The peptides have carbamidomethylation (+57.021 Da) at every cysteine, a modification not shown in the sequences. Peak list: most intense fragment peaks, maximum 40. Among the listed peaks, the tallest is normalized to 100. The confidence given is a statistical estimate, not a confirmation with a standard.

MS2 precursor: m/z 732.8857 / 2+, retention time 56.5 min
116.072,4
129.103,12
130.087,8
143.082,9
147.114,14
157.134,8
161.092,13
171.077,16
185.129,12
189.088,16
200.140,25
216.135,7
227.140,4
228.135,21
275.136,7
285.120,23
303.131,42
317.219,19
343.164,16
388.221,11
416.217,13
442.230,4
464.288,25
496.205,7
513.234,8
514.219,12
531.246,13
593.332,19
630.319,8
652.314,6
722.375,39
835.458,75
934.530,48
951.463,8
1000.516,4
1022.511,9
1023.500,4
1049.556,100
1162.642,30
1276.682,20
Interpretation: STNLDVLEEFGIK (0.99)
Mods: none
Error: +4.1 ppm
Explained intensity: 89%
Cleavages seen: 10 of 12
Protein: Dual specificity protein phosphatase 6 (DUSP6, Q16828)
Taxon: Homo sapiens
Measured neutral mass: 1463.757 Da
Fragment annotation: 147.114 is y1 | 317.219 is y3 | 464.288 is y4 | 593.332 is y5 | 722.375 is y6 | 835.458 is y7 | 934.530 is y8 | 1049.556 is y9 | 1162.642 is y10 | 1276.682 is y11 | 189.088 is b2 | 303.131 is b3 | 416.217 is b4 | 531.246 is b5 | 630.319 is b6 | 129.103 is y1-H2O | 130.087 is y1-NH3 | 171.077 is b2-H2O | 285.120 is b3-H2O | 513.234 is b5-H2O | 514.219 is b5-NH3 | 161.092 is a2 | 275.136 is a3 | 388.221 is a4 | 200.140 is int NL-CO | 228.135 is int NL | 343.164 is int NLD | 442.230 is int NLDV

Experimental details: The sample originates from Homo sapiens. The peptide ions were fragmented by HCD.